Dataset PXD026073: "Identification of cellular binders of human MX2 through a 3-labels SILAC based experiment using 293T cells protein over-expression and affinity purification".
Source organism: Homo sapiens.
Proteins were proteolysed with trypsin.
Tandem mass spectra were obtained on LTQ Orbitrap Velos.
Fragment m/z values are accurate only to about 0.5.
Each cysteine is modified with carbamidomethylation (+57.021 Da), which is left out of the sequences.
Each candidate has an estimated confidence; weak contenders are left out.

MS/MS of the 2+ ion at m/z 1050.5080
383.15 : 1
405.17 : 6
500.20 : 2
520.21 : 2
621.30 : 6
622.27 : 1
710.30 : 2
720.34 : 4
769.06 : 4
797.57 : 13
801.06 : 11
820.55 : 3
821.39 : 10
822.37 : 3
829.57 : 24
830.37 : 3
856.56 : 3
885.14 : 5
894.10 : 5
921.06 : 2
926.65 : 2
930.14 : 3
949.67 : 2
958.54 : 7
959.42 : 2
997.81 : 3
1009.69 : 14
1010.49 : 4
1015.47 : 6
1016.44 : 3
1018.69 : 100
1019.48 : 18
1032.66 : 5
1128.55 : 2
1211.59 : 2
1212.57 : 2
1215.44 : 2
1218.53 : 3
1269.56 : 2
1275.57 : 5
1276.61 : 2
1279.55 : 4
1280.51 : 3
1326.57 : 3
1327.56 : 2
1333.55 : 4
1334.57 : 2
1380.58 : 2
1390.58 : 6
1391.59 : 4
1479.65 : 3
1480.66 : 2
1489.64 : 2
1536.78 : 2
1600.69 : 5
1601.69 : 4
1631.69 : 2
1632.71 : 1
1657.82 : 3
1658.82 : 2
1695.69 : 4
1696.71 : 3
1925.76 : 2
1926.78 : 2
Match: none found